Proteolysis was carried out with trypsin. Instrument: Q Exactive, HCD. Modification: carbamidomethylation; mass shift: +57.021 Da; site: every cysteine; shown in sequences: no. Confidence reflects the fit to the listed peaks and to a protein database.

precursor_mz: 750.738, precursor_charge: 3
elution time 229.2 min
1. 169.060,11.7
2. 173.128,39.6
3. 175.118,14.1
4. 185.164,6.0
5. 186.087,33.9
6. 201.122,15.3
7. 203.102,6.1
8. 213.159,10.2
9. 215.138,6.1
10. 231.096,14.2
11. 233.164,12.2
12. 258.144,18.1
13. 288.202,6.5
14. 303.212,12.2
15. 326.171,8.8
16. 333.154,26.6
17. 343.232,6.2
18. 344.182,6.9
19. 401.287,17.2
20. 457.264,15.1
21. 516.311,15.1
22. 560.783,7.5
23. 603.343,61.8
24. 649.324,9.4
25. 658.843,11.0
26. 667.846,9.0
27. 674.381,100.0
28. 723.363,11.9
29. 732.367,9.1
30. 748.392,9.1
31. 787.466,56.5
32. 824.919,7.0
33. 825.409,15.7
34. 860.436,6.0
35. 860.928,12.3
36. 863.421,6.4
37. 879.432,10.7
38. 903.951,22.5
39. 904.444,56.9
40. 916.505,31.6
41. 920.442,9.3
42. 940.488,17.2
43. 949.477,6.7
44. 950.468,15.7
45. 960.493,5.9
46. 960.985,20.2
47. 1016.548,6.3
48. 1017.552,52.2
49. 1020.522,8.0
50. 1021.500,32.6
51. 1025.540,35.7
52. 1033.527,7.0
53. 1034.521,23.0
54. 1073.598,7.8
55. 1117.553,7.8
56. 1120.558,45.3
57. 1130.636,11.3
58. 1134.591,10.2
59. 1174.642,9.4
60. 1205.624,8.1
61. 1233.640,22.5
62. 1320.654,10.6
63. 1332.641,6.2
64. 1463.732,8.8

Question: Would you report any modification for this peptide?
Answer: No, none.

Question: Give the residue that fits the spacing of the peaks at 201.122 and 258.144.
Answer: Subtraction gives 57.022, which matches the residue mass of glycine (G) (57.021).

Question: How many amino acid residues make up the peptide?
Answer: Residues: 21.

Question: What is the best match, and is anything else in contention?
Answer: SLGLGPTHEEVITELASDLLR
Probability: 99%
Alternative assignments: none in contention

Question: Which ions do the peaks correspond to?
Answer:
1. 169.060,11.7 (none)
2. 173.128,39.6 (a2)
3. 175.118,14.1 (y1)
4. 185.164,6.0 (internal VI-CO)
5. 186.087,33.9 (none)
6. 201.122,15.3 (b2)
7. 203.102,6.1 (internal TE-CO)
8. 213.159,10.2 (internal VI)
9. 215.138,6.1 (internal IT)
10. 231.096,14.2 (internal TE)
11. 233.164,12.2 (none)
12. 258.144,18.1 (b3)
13. 288.202,6.5 (y2)
14. 303.212,12.2 (none)
15. 326.171,8.8 (internal ITE-H2O)
16. 333.154,26.6 (none)
17. 343.232,6.2 (none)
18. 344.182,6.9 (internal ITE)
19. 401.287,17.2 (y3)
20. 457.264,15.1 (internal ITEL)
21. 516.311,15.1 (y4)
22. 560.783,7.5 (b11 2+)
23. 603.343,61.8 (y5)
24. 649.324,9.4 (none)
25. 658.843,11.0 (b13-H2O 2+)
26. 667.846,9.0 (b13 2+)
27. 674.381,100.0 (y6)
28. 723.363,11.9 (b14-H2O 2+)
29. 732.367,9.1 (b14 2+)
30. 748.392,9.1 (none)
31. 787.466,56.5 (y7)
32. 824.919,7.0 (none)
33. 825.409,15.7 (none)
34. 860.436,6.0 (none)
35. 860.928,12.3 (none)
36. 863.421,6.4 (none)
37. 879.432,10.7 (none)
38. 903.951,22.5 (none)
39. 904.444,56.9 (none)
40. 916.505,31.6 (y8)
41. 920.442,9.3 (none)
42. 940.488,17.2 (y17 2+)
43. 949.477,6.7 (none)
44. 950.468,15.7 (none)
45. 960.493,5.9 (none)
46. 960.985,20.2 (none)
47. 1016.548,6.3 (none)
48. 1017.552,52.2 (y9)
49. 1020.522,8.0 (none)
50. 1021.500,32.6 (b10)
51. 1025.540,35.7 (y19 2+)
52. 1033.527,7.0 (none)
53. 1034.521,23.0 (none)
54. 1073.598,7.8 (none)
55. 1117.553,7.8 (none)
56. 1120.558,45.3 (b11)
57. 1130.636,11.3 (y10)
58. 1134.591,10.2 (none)
59. 1174.642,9.4 (none)
60. 1205.624,8.1 (none)
61. 1233.640,22.5 (b12)
62. 1320.654,10.6 (none)
63. 1332.641,6.2 (none)
64. 1463.732,8.8 (b14)

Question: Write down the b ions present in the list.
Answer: b2, b3, b10, b11, b12, b13 and b14.

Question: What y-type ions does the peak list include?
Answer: y1, y2, y3, y4, y5, y6, y7, y8, y9, y10, y17 and y19.

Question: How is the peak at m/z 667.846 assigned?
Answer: Ion: b13 2+. m/z: 667.846. Corresponds to the first 13 residues (SLGLGPTHEEVIT), charge 2+.